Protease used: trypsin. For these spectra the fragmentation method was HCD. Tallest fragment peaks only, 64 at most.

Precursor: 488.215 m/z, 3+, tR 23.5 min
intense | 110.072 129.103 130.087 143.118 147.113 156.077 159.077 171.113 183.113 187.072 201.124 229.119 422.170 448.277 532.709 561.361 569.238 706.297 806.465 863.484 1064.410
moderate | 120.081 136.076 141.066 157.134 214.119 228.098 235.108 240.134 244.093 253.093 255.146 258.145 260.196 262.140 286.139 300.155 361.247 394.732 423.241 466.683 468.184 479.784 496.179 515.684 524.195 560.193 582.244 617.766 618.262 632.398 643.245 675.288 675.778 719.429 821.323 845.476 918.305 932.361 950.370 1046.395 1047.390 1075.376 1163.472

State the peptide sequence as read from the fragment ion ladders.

Precursor (3+) at m/z 488.215: neutral mass 1461.623 Da.

y series, C-terminal end first, starting from the mass of water plus a proton (19.018):
y1 147.113: +128.095 = K
y2 262.140: +115.027 = D
y3 422.170: +160.030 = C(+57.02)
y4 569.238: +147.068 = F
y5 706.297: +137.059 = H
y6 821.323: +115.026 = D
y7 950.370: +129.047 = E
y8 1064.410: +114.040 = N
y9 1163.472: +99.062 = V
The whole peptide (MH+) lies 299.16 above the last y ion, matching maybe L/I + W; order not shown

For the b series, read from the N-terminus and start from a proton (1.007):
b2 229.119: +228.112 = maybe D + L/I, or E + V, or M + P; order not shown
b3 300.155: +71.036 = A

What the steps support is <228.112>AVNEDHFC(+57.02)DK; they leave the rest open.

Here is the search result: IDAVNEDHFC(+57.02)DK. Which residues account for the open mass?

ID accounts for the 228.112 gap (calc. 228.111).
Calculated mass 1461.619 Da; observed 1461.623 Da.

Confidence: 99%
Peak assignments: 110.072: H immonium | 120.081: F immonium | 129.103: y1-H2O | 130.087: y1-NH3 | 147.113: y1 | 159.077: int. DA-CO | 187.072: int. DA | 201.124: a2 | 214.119: int. VN | 229.119: b2 | 244.093: int. NE | 253.093: int. DH | 262.140: y2 | 286.139: int. DAV | 300.155: b3 | 422.170: y3 | 466.683: y7-H2O^2 | 496.179: int. NEDH | 524.195: y8-NH3^2 | 532.709: y8^2 | 560.193: int. DHFC(+57.02) | 569.238: y4 | 582.244: y9^2 | 617.766: y10^2 | 618.262: y10^2 13C | 706.297: y5 | 821.323: y6 | 932.361: y7-H2O | 950.370: y7 | 1046.395: y8-H2O | 1047.390: y8-NH3 | 1064.410: y8 | 1163.472: y9
Apparently also in the isolation window: LGSSAISTIK [z=2] - 171.113: b2 | 258.145: b3 | 260.196: y2 | 361.247: y3 | 448.277: y4 | 561.361: y5 | 632.398: y6 | 719.429: y7 | 806.465: y8 | 863.484: y9